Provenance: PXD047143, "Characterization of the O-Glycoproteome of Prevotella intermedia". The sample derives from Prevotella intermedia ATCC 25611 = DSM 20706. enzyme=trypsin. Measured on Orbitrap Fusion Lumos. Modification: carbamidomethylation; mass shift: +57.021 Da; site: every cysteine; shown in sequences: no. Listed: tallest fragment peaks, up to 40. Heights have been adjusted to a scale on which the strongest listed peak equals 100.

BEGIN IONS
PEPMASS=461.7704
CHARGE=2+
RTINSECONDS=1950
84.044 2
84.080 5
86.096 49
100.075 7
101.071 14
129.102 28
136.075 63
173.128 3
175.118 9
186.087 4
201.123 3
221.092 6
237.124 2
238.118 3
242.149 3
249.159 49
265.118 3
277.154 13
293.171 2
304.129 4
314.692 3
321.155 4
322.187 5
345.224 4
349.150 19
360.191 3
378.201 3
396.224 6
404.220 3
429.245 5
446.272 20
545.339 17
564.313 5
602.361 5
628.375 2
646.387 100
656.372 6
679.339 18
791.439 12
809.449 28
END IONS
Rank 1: IYTVTGLR (confidence 95%)
Molecular formula: C42H71N11O12 | Calculated mass: 921.5284 Da | Mass error: -2.3 ppm | Intensity explained: 74% | Neutral mass: 921.526 Da
Fragment annotation: 86.10 [imm L/I] | 136.08 [imm Y] | 173.13 [internal-TV-CO] | 175.12 [y1+] | 201.12 [internal-TV] | 237.12 [internal-YT-CO] | 249.16 [a2+] | 265.12 [internal-YT] | 277.15 [b2+] | 314.69 [y6-H2O++] | 345.22 [y3+] | 360.19 [b3-H2O+] | 378.20 [b3+] | 396.22 [y7-H2O++] | 429.25 [y4-NH3+] | 446.27 [y4+] | 545.34 [y5+] | 628.38 [y6-H2O+] | 646.39 [y6+] | 791.44 [y7-H2O+] | 809.45 [y7+]